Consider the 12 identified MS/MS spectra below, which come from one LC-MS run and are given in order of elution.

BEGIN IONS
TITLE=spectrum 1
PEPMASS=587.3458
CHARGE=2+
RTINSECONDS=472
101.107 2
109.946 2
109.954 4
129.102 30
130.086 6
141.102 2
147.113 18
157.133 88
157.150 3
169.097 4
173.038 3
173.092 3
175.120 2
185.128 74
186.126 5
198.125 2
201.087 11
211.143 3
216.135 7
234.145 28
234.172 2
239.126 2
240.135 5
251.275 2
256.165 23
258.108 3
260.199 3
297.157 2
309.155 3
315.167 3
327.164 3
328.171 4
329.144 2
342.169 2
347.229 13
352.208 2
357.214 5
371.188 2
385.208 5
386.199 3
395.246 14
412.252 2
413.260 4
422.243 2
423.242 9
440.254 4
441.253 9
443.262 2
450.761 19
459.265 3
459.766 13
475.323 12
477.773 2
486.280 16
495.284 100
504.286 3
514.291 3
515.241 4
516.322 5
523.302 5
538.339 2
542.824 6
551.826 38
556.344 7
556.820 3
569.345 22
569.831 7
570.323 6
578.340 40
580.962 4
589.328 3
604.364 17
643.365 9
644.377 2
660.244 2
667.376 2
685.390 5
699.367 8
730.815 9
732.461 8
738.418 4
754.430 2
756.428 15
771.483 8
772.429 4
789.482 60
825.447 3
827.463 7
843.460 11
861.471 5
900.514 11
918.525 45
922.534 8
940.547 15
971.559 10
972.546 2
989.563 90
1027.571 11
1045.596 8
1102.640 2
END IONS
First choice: ALAEGKEKLSK
Assignment confidence: confident, 99%
Modified residues: none; Share of listed intensity explained: 77%; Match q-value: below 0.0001; Organism: Akkermansia muciniphila
Explained peaks:
ion	m/z
imm K	101.11
y1-H2O	129.10
y1-NH3	130.09
y1	147.11
a2	157.13
int. AE-CO	173.09
b2	185.13
int. AE	201.09
y2-H2O	216.14
y2	234.15
b3	256.17
int. AEG	258.11
int. EGK-H2O	297.16
int. EGK	315.17
y3	347.23
a4	357.21
b4	385.21
y7^2+	395.25
int. GKEK	443.26
y8-H2O^2+	450.76
y8^2+	459.77
y4	475.32
y9-H2O^2+	486.28
y9^2+	495.28
b10^2+	514.29
y10-H2O^2+	542.82
y10^2+	551.83
b6	570.32
p-H2O^2+	578.34
y5	604.36
b7	699.37
y6	732.46
y7	789.48
b8	827.46
y8-H2O	900.51
y8	918.53
b9-H2O	922.53
b9	940.55
y9-H2O	971.56
y9	989.56
b10	1027.57
y10	1102.64

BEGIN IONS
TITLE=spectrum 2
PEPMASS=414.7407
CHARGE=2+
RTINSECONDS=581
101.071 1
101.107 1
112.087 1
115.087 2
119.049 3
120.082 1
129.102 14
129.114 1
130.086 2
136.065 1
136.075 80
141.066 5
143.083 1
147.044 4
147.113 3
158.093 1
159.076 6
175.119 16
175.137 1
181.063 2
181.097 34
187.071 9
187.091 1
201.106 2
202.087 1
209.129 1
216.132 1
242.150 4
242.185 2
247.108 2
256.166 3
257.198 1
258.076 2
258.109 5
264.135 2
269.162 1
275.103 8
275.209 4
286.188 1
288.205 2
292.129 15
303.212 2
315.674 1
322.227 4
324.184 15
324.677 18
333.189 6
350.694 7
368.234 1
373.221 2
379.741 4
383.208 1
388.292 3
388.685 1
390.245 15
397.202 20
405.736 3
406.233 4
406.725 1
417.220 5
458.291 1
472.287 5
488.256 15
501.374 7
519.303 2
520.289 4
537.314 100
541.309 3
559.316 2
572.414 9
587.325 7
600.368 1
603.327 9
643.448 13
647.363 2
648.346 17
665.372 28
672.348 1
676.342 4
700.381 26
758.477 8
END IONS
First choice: KPMSPLR
Assignment confidence: fairly confident, 90%
Modified residues: none; Share of listed intensity explained: 12%; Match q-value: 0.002; Organism: Akkermansia muciniphila
Explained peaks:
ion	m/z
a1	101.11
imm R-NH3	112.09
imm R	129.11
y1-NH3	158.09
y1	175.12
b2-NH3	209.13
y2	288.21
y6^2+	350.69
p-H2O^2+	405.74
y4	472.29
y5	603.33
y6	700.38
Another precursor seems to contribute: ADAALLKK [z=2] - y1 147.11, b2 187.07, b3 258.11, y2 275.21, y3 388.29, y4 501.37, y5 572.41, y6 643.45, y7 758.48

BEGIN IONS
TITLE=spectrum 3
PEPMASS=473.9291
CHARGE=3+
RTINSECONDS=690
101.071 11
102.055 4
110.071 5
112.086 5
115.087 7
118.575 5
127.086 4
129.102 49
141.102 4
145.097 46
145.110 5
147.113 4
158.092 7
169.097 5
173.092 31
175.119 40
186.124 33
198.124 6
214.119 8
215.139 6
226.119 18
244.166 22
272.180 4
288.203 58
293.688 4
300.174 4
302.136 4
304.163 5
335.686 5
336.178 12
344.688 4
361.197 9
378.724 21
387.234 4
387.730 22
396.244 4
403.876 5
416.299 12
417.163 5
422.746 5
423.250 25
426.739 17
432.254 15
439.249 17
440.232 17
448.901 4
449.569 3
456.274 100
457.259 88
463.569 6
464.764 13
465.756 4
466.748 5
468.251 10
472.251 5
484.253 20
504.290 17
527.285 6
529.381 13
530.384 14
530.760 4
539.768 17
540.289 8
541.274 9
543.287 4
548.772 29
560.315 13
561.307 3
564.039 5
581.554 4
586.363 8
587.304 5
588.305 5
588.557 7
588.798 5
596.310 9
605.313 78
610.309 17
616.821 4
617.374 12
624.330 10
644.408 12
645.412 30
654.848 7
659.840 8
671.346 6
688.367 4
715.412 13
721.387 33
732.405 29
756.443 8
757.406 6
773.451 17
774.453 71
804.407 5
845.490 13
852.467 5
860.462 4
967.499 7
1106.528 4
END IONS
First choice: LRYALDQQKER
Assignment confidence: fairly confident, 90%
Modified residues: none; Share of listed intensity explained: 15%; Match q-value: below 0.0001; Organism: Akkermansia muciniphila
Explained peaks:
ion	m/z
imm Q	101.07
imm E	102.06
imm R-NH3	112.09
b2-NH3^2+	127.09
y1-NH3	158.09
y1	175.12
y2	304.16
y5-H2O^2+	335.69
y5-NH3^2+	336.18
y5^2+	344.69
y3	432.25
p-NH3^3+	468.25
b4	504.29
y4-NH3	543.29
y4	560.32
b5	617.37
y5-NH3	671.35
y5	688.37
b6	732.41
b7	860.46
Another precursor seems to contribute: TAEDIKIR [z=2] - b2 173.09, y2 288.20, b3 302.14, y3 416.30, b4 417.16, y4 529.38, y5 644.41, y6 773.45

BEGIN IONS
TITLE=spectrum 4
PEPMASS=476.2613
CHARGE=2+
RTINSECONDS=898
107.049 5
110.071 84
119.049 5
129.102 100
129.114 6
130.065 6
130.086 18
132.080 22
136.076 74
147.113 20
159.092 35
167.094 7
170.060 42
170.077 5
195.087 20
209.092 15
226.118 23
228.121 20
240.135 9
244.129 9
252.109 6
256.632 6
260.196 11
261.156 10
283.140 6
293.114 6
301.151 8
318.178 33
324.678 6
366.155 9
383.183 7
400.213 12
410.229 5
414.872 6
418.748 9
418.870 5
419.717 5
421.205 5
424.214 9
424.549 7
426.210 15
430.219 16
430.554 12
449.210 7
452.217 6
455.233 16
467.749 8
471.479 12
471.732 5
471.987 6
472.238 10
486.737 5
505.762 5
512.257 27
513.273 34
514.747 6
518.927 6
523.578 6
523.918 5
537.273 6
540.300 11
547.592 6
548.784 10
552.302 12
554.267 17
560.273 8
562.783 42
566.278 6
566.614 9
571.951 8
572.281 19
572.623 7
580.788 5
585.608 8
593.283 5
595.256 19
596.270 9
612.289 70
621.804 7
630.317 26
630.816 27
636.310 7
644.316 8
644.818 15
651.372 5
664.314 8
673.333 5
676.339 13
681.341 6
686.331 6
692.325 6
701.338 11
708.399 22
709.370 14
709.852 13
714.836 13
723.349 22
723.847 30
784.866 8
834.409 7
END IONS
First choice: DKGVYEKL
Assignment confidence: fairly confident, 90%
Modified residues: none; Share of listed intensity explained: 14%; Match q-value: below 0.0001; Organism: Akkermansia muciniphila
Explained peaks:
ion	m/z
imm Y	136.08
b2-H2O	226.12
b2	244.13
y2	260.20
b3-H2O	283.14
b3	301.15
y7-NH3^2+	410.23
y7^2+	418.75
p-NH3^2+	467.75
y4	552.30
y5	651.37
b6	692.33
y6	708.40
Another precursor seems to contribute: WGRPDLRENYTGHGNK [z=4] - y1 147.11, y2 261.16, y3 318.18, y4 455.23, y5 512.26, b5 612.29

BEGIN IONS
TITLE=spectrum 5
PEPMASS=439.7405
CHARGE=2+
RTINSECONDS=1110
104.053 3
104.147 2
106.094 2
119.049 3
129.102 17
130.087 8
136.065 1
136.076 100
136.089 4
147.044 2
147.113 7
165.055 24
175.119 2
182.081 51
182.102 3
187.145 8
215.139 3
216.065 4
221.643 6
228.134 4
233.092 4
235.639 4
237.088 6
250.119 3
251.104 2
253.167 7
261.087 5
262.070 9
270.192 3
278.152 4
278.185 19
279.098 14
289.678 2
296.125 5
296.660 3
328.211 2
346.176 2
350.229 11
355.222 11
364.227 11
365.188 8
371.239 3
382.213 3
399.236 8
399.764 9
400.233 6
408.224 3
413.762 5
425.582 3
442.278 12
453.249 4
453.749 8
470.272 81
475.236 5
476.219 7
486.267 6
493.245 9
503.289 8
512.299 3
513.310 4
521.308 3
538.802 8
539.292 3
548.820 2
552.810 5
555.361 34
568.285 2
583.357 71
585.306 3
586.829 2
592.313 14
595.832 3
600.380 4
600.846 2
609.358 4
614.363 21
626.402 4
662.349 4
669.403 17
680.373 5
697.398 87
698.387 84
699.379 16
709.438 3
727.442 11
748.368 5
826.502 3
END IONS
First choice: IREALNY
Assignment confidence: confident, 99%
Modified residues: none; Share of listed intensity explained: 52%; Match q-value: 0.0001; Organism: Akkermansia muciniphila
Explained peaks:
ion	m/z
imm Y	136.08
y1	182.08
int. LN	228.13
b4^2+	235.64
b2-NH3	253.17
b2	270.19
y2-NH3	279.10
y2	296.13
a3	371.24
b3-NH3	382.21
b3	399.24
a4	442.28
b4-NH3	453.25
b4	470.27
a5	555.36
b5	583.36
a6	669.40
b6-NH3	680.37
b6	697.40
y6-NH3	748.37
Another precursor seems to contribute: TLRDKLVQSMK [z=3] - y1 147.11, b2 215.14, y2 278.15, y3 365.19, b4 486.27, y4 493.25, y5 592.31, b5 614.36, b6 727.44

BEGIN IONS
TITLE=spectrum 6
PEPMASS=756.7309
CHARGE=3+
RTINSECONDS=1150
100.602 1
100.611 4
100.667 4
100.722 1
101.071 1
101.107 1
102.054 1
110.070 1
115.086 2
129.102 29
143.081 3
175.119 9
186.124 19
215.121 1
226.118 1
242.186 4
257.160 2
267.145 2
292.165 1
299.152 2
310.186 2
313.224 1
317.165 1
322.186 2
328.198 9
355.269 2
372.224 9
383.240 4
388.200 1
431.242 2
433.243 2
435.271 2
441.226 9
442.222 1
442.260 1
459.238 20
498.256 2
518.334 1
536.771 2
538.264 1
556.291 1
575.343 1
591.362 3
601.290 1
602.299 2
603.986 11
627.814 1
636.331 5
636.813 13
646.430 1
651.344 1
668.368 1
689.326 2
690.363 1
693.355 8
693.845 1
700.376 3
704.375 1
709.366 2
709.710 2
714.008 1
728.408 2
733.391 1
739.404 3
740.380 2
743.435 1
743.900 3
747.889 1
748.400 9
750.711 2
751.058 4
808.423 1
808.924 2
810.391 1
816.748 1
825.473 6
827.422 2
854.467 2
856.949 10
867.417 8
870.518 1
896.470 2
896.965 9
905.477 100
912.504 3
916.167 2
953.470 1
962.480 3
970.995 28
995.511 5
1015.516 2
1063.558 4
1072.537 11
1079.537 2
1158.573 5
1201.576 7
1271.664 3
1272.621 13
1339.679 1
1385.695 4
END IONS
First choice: AAGKMPPEQLKFHEELMRR
Assignment confidence: confident, 99%
Modified residues: none; Share of listed intensity explained: 51%; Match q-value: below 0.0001; Organism: Akkermansia muciniphila
Explained peaks:
ion	m/z
imm Q	101.07
imm K	101.11
imm E	102.05
imm H	110.07
a2	115.09
b2	143.08
y1	175.12
int. GK	186.12
int. AGK	257.16
b4-H2O	310.19
int. GKM	317.17
b4	328.20
int. AGKM	388.20
a5	431.24
b5-H2O	441.23
b5	459.24
b6	556.29
y4	575.34
y16^3+	690.36
y17^3+	709.37
y11^2+	743.90
p-NH3^3+	751.06
y12^2+	808.42
y12^2+ 13C	808.92
y13^2+	856.95
y14-H2O^2+	896.47
y14-NH3^2+	896.97
y14^2+	905.48
y7-NH3	953.47
y15-NH3^2+	962.48
y15^2+	971.00
y17^2+	1063.56
Another precursor seems to contribute: KLAEGCSPHGVIFR [z=2] - b2 242.19, b3 313.22, y2 322.19, y3 435.27, y5 591.36, b6 602.30, b7 689.33, y7 825.47, y8 912.50, y9 1015.52, y10 1072.54, b11 1079.54, y11 1201.58, y12 1272.62, b13 1339.68, y13 1385.70

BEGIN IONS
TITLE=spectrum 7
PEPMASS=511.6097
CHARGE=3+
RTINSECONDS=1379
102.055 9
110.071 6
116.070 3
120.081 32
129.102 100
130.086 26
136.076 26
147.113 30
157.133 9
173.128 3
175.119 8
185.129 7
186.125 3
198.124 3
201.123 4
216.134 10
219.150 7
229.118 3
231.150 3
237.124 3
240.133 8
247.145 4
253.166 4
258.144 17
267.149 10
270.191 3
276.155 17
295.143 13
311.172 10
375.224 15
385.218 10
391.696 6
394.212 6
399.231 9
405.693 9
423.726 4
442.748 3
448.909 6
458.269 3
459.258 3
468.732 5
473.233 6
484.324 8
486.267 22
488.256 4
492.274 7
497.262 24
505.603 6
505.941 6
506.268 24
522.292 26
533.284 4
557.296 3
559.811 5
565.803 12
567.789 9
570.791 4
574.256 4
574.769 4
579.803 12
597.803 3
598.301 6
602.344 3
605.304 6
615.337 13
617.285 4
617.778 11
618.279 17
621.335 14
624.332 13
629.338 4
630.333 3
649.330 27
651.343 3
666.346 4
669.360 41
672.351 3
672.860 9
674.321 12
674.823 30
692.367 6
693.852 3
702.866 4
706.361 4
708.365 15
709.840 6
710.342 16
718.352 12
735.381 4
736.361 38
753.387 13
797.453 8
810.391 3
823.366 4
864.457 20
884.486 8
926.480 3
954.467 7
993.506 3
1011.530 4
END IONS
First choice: LRDTYSKFFVEK
Assignment confidence: confident, 99%
Modified residues: none; Share of listed intensity explained: 66%; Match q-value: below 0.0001; Organism: Akkermansia muciniphila
Explained peaks:
ion	m/z
imm E	102.06
imm F	120.08
y1-H2O	129.10
y1-NH3	130.09
imm Y	136.08
y1	147.11
int. SK-H2O	198.12
int. VE-CO	201.12
int. SK	216.13
int. FV-CO	219.15
int. VE	229.12
int. FV	247.15
b2-NH3	253.17
y2-H2O	258.14
int. FF-CO	267.15
b2	270.19
y2	276.16
int. FF	295.14
y3	375.22
b3	385.22
int. FFV	394.21
y6^2+	399.23
b7-H2O^2+	423.73
y7^2+	442.75
a4	458.27
b4	486.27
b8-H2O^2+	497.26
p-H2O^3+	505.60
p-H2O^3+ 13C	505.94
b8^2+	506.27
y4	522.29
y9-H2O^2+	565.80
b9-H2O^2+	570.79
b9^2+	579.80
a5	621.34
b10^2+	629.34
b5	649.33
y5-H2O	651.34
y5	669.36
b11^2+	693.85
a6	708.37
b6-H2O	718.35
b6	736.36
y6	797.45
b7	864.46
y7	884.49
b8-H2O	993.51
b8	1011.53

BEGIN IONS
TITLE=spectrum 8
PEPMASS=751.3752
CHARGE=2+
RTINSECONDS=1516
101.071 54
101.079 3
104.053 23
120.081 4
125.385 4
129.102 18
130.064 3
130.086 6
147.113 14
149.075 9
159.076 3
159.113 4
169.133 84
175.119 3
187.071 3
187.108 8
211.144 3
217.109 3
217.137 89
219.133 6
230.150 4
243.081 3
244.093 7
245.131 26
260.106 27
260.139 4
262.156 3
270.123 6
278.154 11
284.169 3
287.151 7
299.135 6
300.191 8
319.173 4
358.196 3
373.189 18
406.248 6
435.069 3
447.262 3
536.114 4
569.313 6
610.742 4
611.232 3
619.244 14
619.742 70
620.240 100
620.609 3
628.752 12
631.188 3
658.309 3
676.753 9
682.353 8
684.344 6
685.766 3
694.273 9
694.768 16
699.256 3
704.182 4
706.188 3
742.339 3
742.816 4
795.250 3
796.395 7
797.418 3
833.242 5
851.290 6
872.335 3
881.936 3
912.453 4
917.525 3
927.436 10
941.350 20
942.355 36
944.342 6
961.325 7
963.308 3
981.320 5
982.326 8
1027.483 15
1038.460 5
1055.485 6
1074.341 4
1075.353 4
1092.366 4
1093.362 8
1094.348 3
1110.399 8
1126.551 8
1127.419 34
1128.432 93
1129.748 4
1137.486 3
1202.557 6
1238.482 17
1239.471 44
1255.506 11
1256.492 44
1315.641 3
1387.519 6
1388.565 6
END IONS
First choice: SVLFQMNPETAHK
Assignment confidence: fairly confident, 90%
Modified residues: none; Share of listed intensity explained: 15%; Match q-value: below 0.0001; Organism: Akkermansia muciniphila
Explained peaks:
ion	m/z
imm Q	101.07
imm M	104.05
imm F	120.08
y1-H2O	129.10
y1-NH3	130.09
y1	147.11
a2	159.11
b2	187.11
y2	284.17
b3	300.19
b4	447.26
y6	682.35
y7	796.40
y8	927.44
y9-NH3	1038.46
y9	1055.49
y10	1202.56
y11	1315.64

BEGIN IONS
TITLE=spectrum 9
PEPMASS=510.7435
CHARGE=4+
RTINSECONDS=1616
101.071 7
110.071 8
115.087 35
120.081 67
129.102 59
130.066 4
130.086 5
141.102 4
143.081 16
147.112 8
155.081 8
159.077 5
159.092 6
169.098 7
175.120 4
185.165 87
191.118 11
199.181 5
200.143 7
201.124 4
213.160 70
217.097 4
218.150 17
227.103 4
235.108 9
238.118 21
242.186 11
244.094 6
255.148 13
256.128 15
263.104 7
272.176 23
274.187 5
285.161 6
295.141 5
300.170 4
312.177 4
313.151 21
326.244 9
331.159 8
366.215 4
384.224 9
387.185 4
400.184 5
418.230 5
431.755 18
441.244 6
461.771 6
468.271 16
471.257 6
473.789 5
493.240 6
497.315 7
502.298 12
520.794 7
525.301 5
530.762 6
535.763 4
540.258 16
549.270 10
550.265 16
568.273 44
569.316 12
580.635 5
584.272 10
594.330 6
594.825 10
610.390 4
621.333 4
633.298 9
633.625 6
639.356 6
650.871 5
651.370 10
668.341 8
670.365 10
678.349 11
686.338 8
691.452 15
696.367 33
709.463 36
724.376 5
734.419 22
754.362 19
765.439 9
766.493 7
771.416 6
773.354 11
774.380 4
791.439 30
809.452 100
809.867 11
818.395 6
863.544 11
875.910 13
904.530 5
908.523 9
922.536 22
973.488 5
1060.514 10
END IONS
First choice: AAFDQGDFKSSISHMAEAK
Assignment confidence: confident, 99%
Modified residues: none; Share of listed intensity explained: 26%; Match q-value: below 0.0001; Organism: Akkermansia muciniphila
Explained peaks:
ion	m/z
imm Q	101.07
imm H	110.07
a2	115.09
imm F	120.08
y1-H2O	129.10
y1-NH3	130.09
b2	143.08
y1	147.11
y2-NH3	201.12
y2	218.15
y7^2+	387.19
y4	418.23
y10^2+	530.76
y5	549.27
y16^3+	584.27
y17^3+	633.30
y12^2+	668.34
y6	686.34
y14^2+	754.36
y7	773.35
y15^2+	818.40
y16^2+	875.91
y9	973.49
y10	1060.51

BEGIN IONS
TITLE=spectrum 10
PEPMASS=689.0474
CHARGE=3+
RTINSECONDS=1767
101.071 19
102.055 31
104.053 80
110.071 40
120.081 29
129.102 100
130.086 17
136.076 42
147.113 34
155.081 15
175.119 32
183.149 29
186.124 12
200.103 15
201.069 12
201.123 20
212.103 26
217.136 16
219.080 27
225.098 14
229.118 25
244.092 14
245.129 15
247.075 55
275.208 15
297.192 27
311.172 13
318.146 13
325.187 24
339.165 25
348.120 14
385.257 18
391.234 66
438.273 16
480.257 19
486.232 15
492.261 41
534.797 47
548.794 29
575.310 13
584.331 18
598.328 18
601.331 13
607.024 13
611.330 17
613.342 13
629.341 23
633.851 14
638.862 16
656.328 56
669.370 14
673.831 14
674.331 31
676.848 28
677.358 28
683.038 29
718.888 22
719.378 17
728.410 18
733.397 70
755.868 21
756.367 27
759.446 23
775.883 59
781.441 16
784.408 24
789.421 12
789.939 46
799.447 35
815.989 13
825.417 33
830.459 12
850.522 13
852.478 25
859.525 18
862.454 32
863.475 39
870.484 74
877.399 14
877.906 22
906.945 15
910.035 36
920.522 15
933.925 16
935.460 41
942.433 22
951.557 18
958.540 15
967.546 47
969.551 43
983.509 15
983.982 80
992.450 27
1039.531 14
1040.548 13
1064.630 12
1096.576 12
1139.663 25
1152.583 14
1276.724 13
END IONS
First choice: MDTSLKLHGLVAAVHTPFK
Assignment confidence: confident, 99%
Modified residues: none; Share of listed intensity explained: 46%; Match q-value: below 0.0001; Organism: Akkermansia muciniphila
Explained peaks:
ion	m/z
imm M	104.05
imm H	110.07
imm F	120.08
y1-H2O	129.10
y1-NH3	130.09
y1	147.11
int. SL	201.12
int. PF-CO	217.14
a2	219.08
int. PF	245.13
b2	247.08
b3	348.12
y3	391.23
b9^2+	492.26
b10^2+	548.79
b11^2+	598.33
y17^3+	607.02
y5-H2O	611.33
y5	629.34
b12^2+	633.85
y12^2+	638.86
b13^2+	669.37
p-H2O^3+	683.04
b14^2+	718.89
y6	728.41
y14^2+	759.45
y7-H2O	781.44
b7	789.42
y7	799.45
y15^2+	815.99
y8-H2O	852.48
y16^2+	859.53
y8	870.48
y17^2+	910.04
y9-H2O	951.56
y18-H2O^2+	958.54
y18^2+	967.55
y9	969.55
b9	983.51
y10-H2O	1064.63
b10	1096.58
y11	1139.66
y12	1276.72

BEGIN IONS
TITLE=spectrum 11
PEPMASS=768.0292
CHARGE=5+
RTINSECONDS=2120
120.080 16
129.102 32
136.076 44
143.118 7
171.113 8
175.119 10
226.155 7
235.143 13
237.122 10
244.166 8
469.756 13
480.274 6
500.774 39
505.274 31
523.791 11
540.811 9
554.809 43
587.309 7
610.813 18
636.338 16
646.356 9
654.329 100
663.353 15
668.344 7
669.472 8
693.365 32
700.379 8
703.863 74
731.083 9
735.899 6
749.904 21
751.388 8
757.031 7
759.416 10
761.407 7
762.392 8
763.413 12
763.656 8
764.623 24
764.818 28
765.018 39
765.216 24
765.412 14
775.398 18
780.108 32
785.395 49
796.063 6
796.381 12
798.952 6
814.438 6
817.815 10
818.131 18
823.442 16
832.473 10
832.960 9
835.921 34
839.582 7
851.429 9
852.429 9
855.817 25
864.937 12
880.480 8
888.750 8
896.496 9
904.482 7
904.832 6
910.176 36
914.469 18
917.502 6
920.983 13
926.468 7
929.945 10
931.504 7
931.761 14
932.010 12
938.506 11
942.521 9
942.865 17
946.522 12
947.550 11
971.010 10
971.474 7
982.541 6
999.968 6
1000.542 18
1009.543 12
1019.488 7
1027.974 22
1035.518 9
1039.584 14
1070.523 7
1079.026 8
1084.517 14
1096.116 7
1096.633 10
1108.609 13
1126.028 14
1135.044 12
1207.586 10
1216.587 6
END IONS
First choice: LGDKRPAAEAVYNLFINATKKPLPVEPKEAVETAR
Assignment confidence: fairly confident, 90%
Modified residues: none; Share of listed intensity explained: 43%; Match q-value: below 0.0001; Organism: Akkermansia muciniphila
Explained peaks:
ion	m/z
imm F	120.08
imm Y	136.08
a2	143.12
b2	171.11
y1	175.12
b9^2+	469.76
y13^3+	480.27
y9^2+	500.77
b10^2+	505.27
b11^2+	554.81
b12^2+	636.34
y6	646.36
y12^2+	663.35
b13^2+	693.37
y20^3+	731.08
b14^2+	749.90
y14-H2O^2+	759.42
p-NH3^5+	764.62
p-NH3^5+ 13C	764.82
p-NH3^5+ 13C2	765.02
p-NH3^5+ 13C3	765.22
y7	775.40
y21^3+	780.11
b15-H2O^2+	814.44
b15^2+	823.44
y15^2+	832.47
y23^3+	855.82
y24^3+	910.18
b9	938.51
y9-H2O	982.54
y9	1000.54
b10	1009.54
y19^2+	1039.58
y20^2+	1096.12
b11	1108.61

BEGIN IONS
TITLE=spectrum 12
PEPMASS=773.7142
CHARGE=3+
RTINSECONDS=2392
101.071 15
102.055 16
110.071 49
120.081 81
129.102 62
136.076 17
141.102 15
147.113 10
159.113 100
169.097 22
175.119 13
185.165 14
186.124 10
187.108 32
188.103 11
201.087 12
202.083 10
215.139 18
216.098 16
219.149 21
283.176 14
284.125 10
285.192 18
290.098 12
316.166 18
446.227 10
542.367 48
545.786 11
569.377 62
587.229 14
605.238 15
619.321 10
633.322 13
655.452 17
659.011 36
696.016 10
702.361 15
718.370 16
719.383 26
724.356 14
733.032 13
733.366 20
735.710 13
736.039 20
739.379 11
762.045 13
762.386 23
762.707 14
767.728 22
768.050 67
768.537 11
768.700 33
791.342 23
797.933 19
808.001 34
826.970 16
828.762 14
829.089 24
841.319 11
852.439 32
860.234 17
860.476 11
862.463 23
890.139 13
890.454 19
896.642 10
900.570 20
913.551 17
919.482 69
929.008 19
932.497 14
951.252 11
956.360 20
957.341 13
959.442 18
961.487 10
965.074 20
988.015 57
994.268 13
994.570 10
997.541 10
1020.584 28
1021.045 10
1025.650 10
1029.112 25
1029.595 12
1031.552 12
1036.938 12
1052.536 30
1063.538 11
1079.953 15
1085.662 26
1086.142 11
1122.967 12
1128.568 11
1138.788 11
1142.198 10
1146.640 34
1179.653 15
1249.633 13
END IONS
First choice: NTEHNEAAALRDYLLQRFAS
Assignment confidence: fairly confident, 90%
Modified residues: none; Share of listed intensity explained: 28%; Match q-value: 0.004; Organism: Akkermansia muciniphila
Explained peaks:
ion	m/z
imm Q	101.07
imm E	102.06
imm H	110.07
imm F	120.08
imm Y	136.08
a2	188.10
b2	216.10
y17^3+	659.01
y19^3+	735.71
y19^3+ 13C	736.04
p-H2O^3+	767.73
p-NH3^3+	768.05
y14^2+	797.93
y15^2+	862.46
y16^2+	919.48
y17^2+	988.02
y8	997.54
y18^2+	1052.54
b18-NH3^2+	1063.54

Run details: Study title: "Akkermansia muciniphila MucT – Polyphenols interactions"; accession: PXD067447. Biological source: Akkermansia muciniphila ATCC BAA-835. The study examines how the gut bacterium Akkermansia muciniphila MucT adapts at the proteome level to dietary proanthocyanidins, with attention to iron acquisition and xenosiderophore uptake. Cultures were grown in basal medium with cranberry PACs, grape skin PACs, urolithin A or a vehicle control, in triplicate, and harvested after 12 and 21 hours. Experimental condition: strain: MucT (ATCC BAA-835); material: cells; medium: basal medium; treatment: vehicle control; time: 21 h. For digestion, trypsin was used. Instrument used: Orbitrap Exploris 480. Fragmentation used: HCD.